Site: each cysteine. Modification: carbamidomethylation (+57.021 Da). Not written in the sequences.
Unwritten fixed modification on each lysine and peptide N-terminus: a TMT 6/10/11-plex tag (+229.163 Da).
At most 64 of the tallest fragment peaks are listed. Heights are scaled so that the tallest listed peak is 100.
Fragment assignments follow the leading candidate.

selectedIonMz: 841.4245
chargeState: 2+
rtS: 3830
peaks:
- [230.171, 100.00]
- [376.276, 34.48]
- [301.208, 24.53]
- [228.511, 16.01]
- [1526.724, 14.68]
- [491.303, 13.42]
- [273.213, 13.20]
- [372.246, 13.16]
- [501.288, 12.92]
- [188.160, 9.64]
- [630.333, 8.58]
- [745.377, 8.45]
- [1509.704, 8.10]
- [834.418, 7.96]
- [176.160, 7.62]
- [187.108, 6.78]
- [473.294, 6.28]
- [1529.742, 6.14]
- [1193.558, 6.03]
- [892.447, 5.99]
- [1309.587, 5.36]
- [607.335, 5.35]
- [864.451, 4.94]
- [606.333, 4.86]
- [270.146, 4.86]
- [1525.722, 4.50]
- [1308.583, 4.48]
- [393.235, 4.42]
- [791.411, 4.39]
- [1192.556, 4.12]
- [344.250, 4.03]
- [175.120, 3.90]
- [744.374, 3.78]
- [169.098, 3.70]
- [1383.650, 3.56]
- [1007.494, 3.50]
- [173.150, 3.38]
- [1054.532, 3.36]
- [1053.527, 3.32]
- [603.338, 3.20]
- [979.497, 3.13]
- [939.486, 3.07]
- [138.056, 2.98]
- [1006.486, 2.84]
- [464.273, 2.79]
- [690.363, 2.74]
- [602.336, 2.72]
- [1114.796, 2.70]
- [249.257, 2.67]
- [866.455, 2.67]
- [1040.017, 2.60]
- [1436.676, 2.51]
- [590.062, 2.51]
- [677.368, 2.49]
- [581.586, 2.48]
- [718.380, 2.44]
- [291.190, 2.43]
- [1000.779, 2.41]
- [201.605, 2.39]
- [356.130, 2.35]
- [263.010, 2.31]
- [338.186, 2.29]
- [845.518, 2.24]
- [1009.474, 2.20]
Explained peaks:
y1	376.28
y2	491.30
y3	606.33
y4	677.37
y5	791.41
b1	301.21
b2	372.25
b3	501.29
b4	630.33
b5	744.37
a1	273.21
a2	344.25
a3	473.29
a4	602.34
cleaved tag	230.17
Top hit: AAEENFNADDK - 0.99
Modified residues: only the fixed ones; Molecular formula: C66[13C]8H114N16[15N]2O26; Monoisotopic mass: 1680.8361 Da; Share of listed intensity explained: 53%; Bond coverage: 10 of 10; From protein: ATP-dependent 6-phosphofructokinase subunit beta (PFK2, P16862); Location: 891-901; Protein's organism: Saccharomyces cerevisiae; Order not fixed by the main ion series: none

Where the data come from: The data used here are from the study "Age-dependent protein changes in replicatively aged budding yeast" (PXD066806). The analysed material came from Saccharomyces cerevisiae. The study asks which nuclear proteins change in abundance in the earliest stages of replicative aging in budding yeast. Nuclei from young daughter cells (about 0-2 generations) and moderately aged mother cells (about 6-7 generations) from mini-chemostat aging devices were compared by TMT proteomics, with 5 biological replicates per group multiplexed together. Nuclei isolated with a kit, bead-beaten in urea buffer, reduced, alkylated, methanol/chloroform precipitated, trypsin digested, C18 desalted, TMT labelled and pooled; nano C18 LC, 2 h gradient, Q Exactive HF-X, HCD MS2. Protease: trypsin.